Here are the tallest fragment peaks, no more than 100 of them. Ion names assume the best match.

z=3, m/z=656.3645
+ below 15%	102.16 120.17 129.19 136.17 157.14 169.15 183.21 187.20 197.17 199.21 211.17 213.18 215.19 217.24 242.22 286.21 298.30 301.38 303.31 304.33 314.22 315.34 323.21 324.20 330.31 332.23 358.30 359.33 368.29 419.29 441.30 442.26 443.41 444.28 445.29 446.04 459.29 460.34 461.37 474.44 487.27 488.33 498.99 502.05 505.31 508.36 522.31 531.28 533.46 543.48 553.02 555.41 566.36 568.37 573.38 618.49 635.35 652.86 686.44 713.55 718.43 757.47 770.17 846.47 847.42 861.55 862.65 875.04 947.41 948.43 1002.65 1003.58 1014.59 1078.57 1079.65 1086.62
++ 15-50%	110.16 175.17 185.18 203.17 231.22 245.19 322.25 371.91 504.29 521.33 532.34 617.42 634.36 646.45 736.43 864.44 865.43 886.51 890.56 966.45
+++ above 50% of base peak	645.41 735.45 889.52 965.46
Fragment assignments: 175.17 [y1] | 303.31 [y2] | 521.33 [y3] | 634.36 [y4] | 735.45 [y5] | 368.29 [y5^2] | 864.44 [y6] | 965.46 [y7] | 1078.57 [y8] | 185.18 [b2] | 322.25 [b3] | 419.29 [b4] | 532.34 [b5] | 645.41 [b6] | 371.91 [b7^2] | 889.52 [b8] | 1002.65 [b9] | 502.05 [b9^2] | 286.21 [y2-17] | 846.47 [y6-18] | 543.48 [b10-18^2] | 157.14 [a2 or y1-18] | 110.16 [immonium H] | 120.17 [immonium F] | 522.31 [y3 isotope] | 533.46 [b5 isotope] | 635.35 [y4 isotope] | 646.45 [b6 isotope] | 736.43 [y5 isotope] | 865.43 [y6 isotope] | 890.56 [b8 isotope] | 966.45 [y7 isotope] | 1003.58 [b9 isotope] | 1079.65 [y8 isotope]
Hits:
  LAHPIIPFITETIW[Dioxidation]QR (confidence 0.90)
Modifications: dioxidation on W14
Elemental formula: C93H143N23O24
Mass error: +2.1 ppm
Bonds covered: 14 of 15
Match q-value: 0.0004
Neutral mass: 1966.072 Da

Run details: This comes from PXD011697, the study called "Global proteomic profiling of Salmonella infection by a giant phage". This sample is of Salmonella phage SPN3US origin. The sample: material: cells; medium: M9CA medium with glucose. Proteolysis was carried out with trypsin. The mass spectrometer was Orbitrap Fusion Lumos. Low-resolution MS/MS; allow 0.5 m/z on fragment masses.